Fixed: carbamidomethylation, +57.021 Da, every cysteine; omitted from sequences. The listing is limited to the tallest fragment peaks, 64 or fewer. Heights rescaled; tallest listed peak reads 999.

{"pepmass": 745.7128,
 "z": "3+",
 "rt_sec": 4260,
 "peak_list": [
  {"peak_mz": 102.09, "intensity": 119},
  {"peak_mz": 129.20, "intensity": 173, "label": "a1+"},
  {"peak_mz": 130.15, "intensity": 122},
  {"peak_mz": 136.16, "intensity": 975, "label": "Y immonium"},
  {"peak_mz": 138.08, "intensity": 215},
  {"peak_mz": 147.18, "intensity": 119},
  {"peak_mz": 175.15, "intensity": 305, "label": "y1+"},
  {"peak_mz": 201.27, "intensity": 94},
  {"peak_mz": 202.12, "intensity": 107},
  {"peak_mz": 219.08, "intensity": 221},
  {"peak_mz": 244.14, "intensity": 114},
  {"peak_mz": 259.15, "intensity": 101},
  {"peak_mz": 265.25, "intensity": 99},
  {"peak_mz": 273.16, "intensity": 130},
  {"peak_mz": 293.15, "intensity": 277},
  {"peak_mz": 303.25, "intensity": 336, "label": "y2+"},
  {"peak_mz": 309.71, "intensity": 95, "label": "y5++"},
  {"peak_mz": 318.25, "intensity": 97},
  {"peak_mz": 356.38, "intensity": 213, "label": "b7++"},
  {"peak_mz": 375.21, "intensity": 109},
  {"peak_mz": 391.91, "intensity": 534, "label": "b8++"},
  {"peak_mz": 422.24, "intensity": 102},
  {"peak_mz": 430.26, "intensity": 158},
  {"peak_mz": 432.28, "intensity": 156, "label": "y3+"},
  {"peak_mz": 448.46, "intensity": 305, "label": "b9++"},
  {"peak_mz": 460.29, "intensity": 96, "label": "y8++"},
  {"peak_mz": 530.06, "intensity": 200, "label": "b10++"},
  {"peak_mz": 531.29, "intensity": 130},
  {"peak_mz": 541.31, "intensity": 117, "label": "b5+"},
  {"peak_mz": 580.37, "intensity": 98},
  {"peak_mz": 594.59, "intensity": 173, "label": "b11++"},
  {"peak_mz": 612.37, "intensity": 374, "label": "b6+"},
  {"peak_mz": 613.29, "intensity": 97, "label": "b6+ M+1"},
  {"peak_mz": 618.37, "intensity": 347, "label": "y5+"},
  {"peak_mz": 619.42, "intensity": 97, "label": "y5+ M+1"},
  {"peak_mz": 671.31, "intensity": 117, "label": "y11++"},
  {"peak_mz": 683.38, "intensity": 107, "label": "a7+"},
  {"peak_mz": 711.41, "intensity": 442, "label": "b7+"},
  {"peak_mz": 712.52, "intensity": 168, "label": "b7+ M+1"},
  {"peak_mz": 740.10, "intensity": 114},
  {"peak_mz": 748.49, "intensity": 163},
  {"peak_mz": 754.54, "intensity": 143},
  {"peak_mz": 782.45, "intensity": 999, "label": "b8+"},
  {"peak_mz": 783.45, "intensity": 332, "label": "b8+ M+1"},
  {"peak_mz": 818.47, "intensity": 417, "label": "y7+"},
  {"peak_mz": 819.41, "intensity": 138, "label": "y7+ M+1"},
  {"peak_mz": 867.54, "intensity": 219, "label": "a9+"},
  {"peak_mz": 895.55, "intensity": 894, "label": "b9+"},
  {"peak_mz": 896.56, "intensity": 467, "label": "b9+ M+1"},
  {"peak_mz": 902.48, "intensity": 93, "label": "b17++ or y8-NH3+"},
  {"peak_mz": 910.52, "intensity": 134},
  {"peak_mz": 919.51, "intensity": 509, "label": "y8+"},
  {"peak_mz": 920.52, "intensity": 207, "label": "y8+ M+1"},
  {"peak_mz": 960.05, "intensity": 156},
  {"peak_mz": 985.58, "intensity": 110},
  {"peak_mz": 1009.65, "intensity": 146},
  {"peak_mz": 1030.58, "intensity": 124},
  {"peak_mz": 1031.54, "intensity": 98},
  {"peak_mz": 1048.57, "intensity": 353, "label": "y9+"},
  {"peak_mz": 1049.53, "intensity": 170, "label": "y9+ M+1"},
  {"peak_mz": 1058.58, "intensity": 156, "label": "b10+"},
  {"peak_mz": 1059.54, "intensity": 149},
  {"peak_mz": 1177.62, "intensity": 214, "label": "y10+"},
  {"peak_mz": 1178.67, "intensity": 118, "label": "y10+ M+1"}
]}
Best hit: RPASEAVALYEETAESVEKR 0.99
Formula: C95H155N27O35; Monoisotopic mass: 2234.1179 Da; Intensity explained: 74%; Bond coverage: 13 of 19; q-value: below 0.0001; Measured neutral mass: 2234.117 Da

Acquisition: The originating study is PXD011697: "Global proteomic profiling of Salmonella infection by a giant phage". Species sampled: Salmonella phage SPN3US. Experimental condition: material: cells; medium: M9CA medium with glucose. Proteins were digested with trypsin. Spectra were acquired on Orbitrap Fusion Lumos. Expect fragment mass errors of up to 0.5 m/z.